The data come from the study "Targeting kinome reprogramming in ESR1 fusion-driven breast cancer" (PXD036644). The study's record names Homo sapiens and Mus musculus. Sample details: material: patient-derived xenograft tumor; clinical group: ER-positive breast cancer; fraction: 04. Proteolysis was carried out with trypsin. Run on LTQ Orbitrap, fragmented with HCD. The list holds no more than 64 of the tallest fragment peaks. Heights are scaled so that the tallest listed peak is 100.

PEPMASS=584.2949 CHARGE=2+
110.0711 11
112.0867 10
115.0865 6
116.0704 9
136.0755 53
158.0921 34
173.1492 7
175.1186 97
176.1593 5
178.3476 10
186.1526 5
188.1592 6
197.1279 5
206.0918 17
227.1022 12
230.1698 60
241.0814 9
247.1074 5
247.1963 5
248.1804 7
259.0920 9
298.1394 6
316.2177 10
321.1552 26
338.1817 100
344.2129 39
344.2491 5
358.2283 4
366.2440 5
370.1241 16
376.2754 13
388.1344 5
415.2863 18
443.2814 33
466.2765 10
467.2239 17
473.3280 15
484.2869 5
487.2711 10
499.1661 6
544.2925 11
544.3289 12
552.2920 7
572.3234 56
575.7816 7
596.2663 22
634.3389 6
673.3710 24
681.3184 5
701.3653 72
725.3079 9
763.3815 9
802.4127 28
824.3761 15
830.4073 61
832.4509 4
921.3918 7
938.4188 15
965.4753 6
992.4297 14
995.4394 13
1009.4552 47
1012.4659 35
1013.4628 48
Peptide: (+229.16)-NVEEEYR (prob. 99%)
Calculated mass: 1166.5771 Da | Precursor mass error: -1.5 ppm | Matched intensity: 67% | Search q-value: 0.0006 | Measured neutral mass: 1166.575 Da | Order not shown by the fragments: none
Annotated peaks:
175.1186 → y1+
338.1817 → y2+
467.2239 → y3+
596.2663 → y4+
725.3079 → y5+
824.3761 → y6+
344.2129 → b1+
443.2814 → b2+
572.3234 → b3+
701.3653 → b4+
830.4073 → b5+
158.0921 → y1-NH3+
321.1552 → y2-NH3+
316.2177 → a1+
415.2863 → a2+
544.3289 → a3+
673.3710 → a4+
802.4127 → a5+
575.7816 → prec-NH3++
241.0814 → internal-EE-H2O
259.0920 → internal-EE
370.1241 → internal-EEE-H2O
388.1344 → internal-EEE
112.0867 → immonium R-NH3
136.0755 → immonium Y
230.1698 → tag ion